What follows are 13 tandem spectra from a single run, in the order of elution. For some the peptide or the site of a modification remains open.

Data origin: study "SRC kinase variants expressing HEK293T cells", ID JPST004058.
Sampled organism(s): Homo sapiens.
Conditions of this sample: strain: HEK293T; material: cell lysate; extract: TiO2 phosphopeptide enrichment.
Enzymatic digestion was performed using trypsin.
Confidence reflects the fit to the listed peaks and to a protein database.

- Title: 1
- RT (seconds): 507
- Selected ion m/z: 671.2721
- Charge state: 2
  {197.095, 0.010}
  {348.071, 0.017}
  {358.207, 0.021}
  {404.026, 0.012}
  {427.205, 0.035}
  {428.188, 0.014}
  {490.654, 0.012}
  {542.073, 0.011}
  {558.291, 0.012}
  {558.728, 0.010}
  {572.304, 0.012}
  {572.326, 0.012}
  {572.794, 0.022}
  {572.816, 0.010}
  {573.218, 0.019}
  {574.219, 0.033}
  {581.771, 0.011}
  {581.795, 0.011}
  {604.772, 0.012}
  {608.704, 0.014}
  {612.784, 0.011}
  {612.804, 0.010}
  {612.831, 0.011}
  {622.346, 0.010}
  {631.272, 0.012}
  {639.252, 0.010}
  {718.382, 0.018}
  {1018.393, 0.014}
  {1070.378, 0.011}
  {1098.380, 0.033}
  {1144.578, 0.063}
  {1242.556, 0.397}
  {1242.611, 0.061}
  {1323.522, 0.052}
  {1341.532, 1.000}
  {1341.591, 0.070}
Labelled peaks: y6 = 572.304 | b10 = 1098.380 | b4-H3PO4 = 428.188 | a10 = 1070.378 | prec = 1341.532
Leading candidate: RSS(ph)DEDAAGEPK (possible, 50%); else RS(ph)SDEDAAGEPK (possible, 40%)
These differ only in where the modification sits.
Species: Homo sapiens
Precursor neutral mass: 1340.530 Da

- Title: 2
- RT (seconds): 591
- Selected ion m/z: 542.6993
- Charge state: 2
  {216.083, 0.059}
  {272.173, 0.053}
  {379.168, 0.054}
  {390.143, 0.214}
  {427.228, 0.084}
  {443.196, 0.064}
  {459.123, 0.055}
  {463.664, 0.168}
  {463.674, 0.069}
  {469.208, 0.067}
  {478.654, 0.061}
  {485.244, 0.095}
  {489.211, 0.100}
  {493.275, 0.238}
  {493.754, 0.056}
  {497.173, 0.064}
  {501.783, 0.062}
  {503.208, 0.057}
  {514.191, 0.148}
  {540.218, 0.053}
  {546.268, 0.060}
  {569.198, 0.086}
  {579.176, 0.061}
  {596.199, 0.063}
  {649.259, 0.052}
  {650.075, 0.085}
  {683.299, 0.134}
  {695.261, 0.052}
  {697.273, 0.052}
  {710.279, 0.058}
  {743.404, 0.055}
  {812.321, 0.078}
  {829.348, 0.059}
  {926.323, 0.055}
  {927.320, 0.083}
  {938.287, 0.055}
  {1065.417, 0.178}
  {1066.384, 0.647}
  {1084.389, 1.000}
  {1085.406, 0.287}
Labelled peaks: y2 = 390.143 | y3 = 489.211 | y5 = 683.299 | y6 = 926.323 | y6++ = 463.664 | y7++ = 514.191 | b4 = 459.123 | b6 = 695.261 | b7 = 938.287 | prec = 1084.389
Leading candidate: GTY(ph)GHVY(ph)K (confident, 99%)
PTMs: phosphorylation on Y3 and phosphorylation on Y7
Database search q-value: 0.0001
Precursor neutral mass: 1083.384 Da

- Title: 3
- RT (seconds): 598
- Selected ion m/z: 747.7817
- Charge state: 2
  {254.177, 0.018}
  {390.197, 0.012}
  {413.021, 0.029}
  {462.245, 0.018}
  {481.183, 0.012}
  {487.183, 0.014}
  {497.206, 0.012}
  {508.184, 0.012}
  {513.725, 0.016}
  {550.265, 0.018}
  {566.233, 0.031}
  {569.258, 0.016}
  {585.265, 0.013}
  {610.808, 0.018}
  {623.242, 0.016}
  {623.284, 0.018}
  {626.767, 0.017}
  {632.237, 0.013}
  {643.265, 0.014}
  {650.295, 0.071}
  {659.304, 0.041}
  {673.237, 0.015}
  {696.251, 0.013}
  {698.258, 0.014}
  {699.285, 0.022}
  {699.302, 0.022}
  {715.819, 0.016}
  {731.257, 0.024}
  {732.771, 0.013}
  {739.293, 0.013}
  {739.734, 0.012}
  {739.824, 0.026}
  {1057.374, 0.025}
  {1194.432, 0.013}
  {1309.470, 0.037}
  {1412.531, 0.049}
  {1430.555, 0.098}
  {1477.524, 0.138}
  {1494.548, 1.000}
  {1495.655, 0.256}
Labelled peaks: y7 = 1057.374 | y8 = 1194.432 | y9 = 1309.470 | b5-NH3 = 508.184 | prec = 1494.548
Leading candidate: NADHSM(ox)NY(ph)QYR (likely, 65%); else NADHSM(ox)NYQY(ph)R (unlikely, 20%); else NADHS(ph)M(ox)NYQYR (unlikely, 5%)
These differ only in where the modification sits.
Species: Homo sapiens
Precursor neutral mass: 1493.549 Da

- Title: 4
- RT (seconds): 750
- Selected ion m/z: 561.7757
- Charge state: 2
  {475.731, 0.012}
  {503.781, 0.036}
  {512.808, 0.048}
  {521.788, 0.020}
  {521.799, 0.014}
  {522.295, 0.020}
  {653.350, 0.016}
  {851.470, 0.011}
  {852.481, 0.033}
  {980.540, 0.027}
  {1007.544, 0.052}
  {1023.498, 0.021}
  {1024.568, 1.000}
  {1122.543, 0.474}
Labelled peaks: y7++ = 475.731 | y5-NH3 = 653.350 | y7-H3PO4 = 852.481 | prec = 1122.543
Leading candidate: TAS(ph)LNQRPR (possible, 60%); else another sequence or form (possible, 40%)
Precursor neutral mass: 1121.537 Da

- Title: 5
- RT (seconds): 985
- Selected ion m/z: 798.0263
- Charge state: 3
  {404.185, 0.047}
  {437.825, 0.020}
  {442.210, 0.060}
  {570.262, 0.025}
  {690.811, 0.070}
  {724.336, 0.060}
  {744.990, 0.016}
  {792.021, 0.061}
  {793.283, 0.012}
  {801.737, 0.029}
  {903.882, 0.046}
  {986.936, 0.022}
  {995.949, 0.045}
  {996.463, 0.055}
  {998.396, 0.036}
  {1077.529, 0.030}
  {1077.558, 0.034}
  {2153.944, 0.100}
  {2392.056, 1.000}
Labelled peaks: y10++ = 690.811 | y16++ = 995.949 | y17 = 2153.944 | b5 = 570.262 | b8++ = 442.210 | y16-H2O++ = 986.936 | prec-H2O+++ = 792.021 | prec = 2392.056
Leading candidate: THYPAQQGEYQTHQPVY(ph)HK (possible, 50%); else THYPAQQGEY(ph)QTHQPVYHK (unlikely, 35%); else THYPAQQGEYQT(ph)HQPVYHK (unlikely, 5%)
These differ only in where the modification sits.
Species: Homo sapiens
Precursor neutral mass: 2391.057 Da

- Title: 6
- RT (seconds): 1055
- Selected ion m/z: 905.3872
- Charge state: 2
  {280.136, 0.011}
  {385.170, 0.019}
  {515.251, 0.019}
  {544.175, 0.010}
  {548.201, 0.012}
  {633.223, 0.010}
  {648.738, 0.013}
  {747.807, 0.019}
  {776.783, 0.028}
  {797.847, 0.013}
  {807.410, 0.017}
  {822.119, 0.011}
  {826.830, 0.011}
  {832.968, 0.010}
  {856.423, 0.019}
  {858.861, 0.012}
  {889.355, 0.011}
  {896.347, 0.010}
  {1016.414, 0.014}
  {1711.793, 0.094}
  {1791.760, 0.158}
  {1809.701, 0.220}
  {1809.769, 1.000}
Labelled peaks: y13++ = 747.807 | y7-H3PO4 = 807.410 | y8-NH3 = 1016.414 | b4-H2O = 385.170 | prec = 1809.769
Leading candidate: ESVSTASDQPSHS(ph)LER (unlikely, 30%); else ESVSTASDQPS(ph)HSLER (unlikely, 30%); else another sequence or form (possible, 40%)
These differ only in where the modification sits.
Precursor neutral mass: 1808.760 Da

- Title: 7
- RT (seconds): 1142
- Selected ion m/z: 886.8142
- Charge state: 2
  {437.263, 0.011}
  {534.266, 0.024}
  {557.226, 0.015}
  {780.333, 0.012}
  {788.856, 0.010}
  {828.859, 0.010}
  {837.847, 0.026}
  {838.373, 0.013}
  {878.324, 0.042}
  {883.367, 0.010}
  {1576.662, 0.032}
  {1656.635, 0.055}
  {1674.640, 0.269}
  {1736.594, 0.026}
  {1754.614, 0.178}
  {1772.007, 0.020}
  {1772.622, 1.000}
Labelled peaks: y4 = 534.266 | b5-H3PO4 = 557.226 | prec = 1772.622
Leading candidate: ERSDS(ph)GGSSS(ph)EPFDR (unlikely, 10%); else ERS(ph)DSGGSSS(ph)EPFDR (unlikely, 5%); else ERSDS(ph)GGSS(ph)SEPFDR (unlikely, 5%); else ERSDS(ph)GGS(ph)SSEPFDR (unlikely, 5%); else another sequence or form (likely, 75%)
These differ only in where the modification sits.
Precursor neutral mass: 1771.614 Da

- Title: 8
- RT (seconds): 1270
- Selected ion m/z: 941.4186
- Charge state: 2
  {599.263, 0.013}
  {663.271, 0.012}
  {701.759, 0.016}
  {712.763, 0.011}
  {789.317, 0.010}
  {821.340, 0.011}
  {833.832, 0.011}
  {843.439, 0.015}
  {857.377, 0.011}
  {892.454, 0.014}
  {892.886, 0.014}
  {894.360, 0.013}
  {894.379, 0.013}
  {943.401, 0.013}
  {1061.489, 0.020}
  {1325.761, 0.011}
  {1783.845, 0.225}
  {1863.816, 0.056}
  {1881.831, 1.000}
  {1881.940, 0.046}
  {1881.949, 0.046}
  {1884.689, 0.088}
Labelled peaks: y9 = 1061.489 | y11++ = 663.271 | b8 = 821.340 | prec = 1881.831
Leading candidate: STPLASPS(ph)PSPGRS(ph)PQR (unlikely, 25%); else STPLASPS(ph)PS(ph)PGRSPQR (unlikely, 20%); else another sequence or form (possible, 55%)
These differ only in where the modification sits.
Precursor neutral mass: 1880.823 Da

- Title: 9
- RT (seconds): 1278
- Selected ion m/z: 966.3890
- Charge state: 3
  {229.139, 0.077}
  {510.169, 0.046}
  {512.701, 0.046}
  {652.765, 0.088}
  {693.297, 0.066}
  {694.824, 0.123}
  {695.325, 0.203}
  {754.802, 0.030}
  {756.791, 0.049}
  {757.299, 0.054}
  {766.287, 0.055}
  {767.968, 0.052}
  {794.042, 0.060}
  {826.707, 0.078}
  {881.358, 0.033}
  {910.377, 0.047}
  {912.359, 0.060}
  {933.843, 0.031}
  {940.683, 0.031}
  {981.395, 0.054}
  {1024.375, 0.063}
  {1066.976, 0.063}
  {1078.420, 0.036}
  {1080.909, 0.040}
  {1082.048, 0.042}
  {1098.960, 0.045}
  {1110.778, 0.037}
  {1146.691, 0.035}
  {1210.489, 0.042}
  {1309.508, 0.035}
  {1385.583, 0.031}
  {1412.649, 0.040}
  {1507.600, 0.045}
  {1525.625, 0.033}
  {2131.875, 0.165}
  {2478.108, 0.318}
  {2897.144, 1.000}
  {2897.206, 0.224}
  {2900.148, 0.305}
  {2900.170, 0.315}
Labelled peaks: y9++ = 512.701 | y11 = 1210.489 | y14 = 1525.625 | y19 = 2131.875 | b4 = 510.169 | b6 = 766.287 | y14-NH3++ = 754.802 | prec = 2897.144
Leading candidate: YC(cam)ADQQPENHEVDTSVSGAGC(cam)TTY(ph)K (possible, 55%); else another sequence or form (possible, 45%)
Precursor neutral mass: 2896.145 Da

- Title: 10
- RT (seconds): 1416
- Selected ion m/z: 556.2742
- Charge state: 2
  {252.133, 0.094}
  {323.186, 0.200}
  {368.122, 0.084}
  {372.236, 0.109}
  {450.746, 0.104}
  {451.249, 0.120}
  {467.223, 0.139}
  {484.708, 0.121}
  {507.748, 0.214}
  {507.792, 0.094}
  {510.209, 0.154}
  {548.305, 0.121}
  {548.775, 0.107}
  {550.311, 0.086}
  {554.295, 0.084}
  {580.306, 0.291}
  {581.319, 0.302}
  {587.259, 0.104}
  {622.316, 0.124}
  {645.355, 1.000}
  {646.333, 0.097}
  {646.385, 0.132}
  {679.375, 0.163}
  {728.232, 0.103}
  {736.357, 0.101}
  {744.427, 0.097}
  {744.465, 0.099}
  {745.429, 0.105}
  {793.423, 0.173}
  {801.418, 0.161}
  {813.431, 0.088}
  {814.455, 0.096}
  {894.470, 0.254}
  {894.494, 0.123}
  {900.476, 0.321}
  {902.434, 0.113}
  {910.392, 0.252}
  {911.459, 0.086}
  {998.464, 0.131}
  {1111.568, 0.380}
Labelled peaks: y5 = 548.305 | y6 = 645.355 | y6++ = 323.186 | y7 = 744.427 | y9 = 998.464 | b3 = 368.122 | y8-H2O = 813.431 | y9-H3PO4 = 900.476 | y9-H3PO4++ = 450.746 | b6-H3PO4 = 580.306
Leading candidate: IS(ph)SVPNSLSK (likely, 70%); else ISS(ph)VPNSLSK (unlikely, 25%)
These differ only in where the modification sits.
Species: Homo sapiens
Precursor neutral mass: 1110.534 Da

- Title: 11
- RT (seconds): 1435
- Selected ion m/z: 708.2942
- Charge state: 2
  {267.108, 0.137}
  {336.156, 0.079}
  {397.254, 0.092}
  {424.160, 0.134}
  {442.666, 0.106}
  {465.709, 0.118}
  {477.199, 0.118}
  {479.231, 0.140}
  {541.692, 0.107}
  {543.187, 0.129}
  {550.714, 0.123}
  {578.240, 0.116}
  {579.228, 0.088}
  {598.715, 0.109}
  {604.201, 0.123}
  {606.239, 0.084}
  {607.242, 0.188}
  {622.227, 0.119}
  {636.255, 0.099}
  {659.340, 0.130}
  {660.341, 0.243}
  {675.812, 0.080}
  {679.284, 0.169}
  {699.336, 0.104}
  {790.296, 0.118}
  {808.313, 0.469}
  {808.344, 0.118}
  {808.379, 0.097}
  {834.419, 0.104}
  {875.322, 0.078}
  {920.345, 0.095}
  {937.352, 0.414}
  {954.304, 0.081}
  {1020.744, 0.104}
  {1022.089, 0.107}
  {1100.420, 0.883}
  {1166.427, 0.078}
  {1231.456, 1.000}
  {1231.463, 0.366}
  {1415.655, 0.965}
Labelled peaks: y6 = 808.313 | y7 = 937.352 | y8 = 1100.420 | y8++ = 550.714 | y9 = 1231.456 | b4 = 479.231 | y6-H2O = 790.296
Leading candidate: AIMYEETTY(ph)SK (probable, 90%)
PTMs: phosphorylation on Y9
Species: Homo sapiens
Precursor neutral mass: 1414.574 Da

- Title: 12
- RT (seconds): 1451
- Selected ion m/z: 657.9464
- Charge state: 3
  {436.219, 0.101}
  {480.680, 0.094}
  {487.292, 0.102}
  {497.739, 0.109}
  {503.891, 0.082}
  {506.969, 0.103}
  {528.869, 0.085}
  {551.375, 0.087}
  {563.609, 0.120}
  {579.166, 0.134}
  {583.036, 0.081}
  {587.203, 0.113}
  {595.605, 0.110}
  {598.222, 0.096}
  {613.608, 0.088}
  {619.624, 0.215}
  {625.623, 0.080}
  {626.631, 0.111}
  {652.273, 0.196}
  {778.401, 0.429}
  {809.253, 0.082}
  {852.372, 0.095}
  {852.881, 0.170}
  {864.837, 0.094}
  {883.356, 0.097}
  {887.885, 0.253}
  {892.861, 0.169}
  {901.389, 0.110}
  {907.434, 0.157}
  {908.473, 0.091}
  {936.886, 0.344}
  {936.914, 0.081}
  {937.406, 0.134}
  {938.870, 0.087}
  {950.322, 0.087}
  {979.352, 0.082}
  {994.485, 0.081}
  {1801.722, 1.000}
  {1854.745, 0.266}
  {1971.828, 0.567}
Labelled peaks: y6 = 778.401 | y7 = 907.434 | y8 = 994.485 | y8++ = 497.739 | y15 = 1801.722 | y16++ = 936.886 | b15++ = 864.837 | y15-H3PO4++ = 852.372 | y15-NH3++ = 892.861 | y16-H2O = 1854.745 | y16-H3PO4++ = 887.885 | b9-H2O++ = 480.680 | prec-NH3+++ = 652.273 | prec = 1971.828 | y15-H3PO4++ isotope = 852.881
Leading candidate: VASETHS(ph)EGSEYEELPK (possible, 45%); else VASET(ph)HSEGSEYEELPK (unlikely, 25%); else VAS(ph)ETHSEGSEYEELPK (unlikely, 20%)
These differ only in where the modification sits.
Species: Homo sapiens
Precursor neutral mass: 1970.817 Da

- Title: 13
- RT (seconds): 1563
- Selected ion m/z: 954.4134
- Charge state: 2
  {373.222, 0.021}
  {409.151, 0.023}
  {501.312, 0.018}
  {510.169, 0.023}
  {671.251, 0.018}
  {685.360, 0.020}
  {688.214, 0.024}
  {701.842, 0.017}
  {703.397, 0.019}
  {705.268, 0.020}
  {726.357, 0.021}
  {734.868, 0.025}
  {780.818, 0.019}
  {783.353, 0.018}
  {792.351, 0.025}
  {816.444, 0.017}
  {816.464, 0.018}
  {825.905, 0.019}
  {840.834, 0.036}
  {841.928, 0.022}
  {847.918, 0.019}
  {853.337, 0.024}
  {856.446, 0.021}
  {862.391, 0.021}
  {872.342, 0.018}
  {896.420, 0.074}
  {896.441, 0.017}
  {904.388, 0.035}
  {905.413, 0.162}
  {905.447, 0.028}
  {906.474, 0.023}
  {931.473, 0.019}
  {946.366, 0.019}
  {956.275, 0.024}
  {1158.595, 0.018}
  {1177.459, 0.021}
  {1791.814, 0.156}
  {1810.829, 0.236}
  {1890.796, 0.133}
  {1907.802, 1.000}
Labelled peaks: y4 = 501.312 | y7 = 816.444 | y8 = 931.473 | y10 = 1158.595 | y14++ = 840.834 | b3 = 409.151 | y6-H2O = 685.360 | b15-H2O++ = 872.342 | prec-H3PO4++ = 905.413 | prec = 1907.802
Leading candidate: NLT(ph)SSS(ph)LNDISDKPEK (unlikely, 25%); else NLT(ph)S(ph)SSLNDISDKPEK (unlikely, 20%); else NLT(ph)SS(ph)SLNDISDKPEK (unlikely, 20%); else NLTS(ph)SS(ph)LNDISDKPEK (unlikely, 5%); else another sequence or form (unlikely, 30%)
These differ only in where the modification sits.
Precursor neutral mass: 1906.812 Da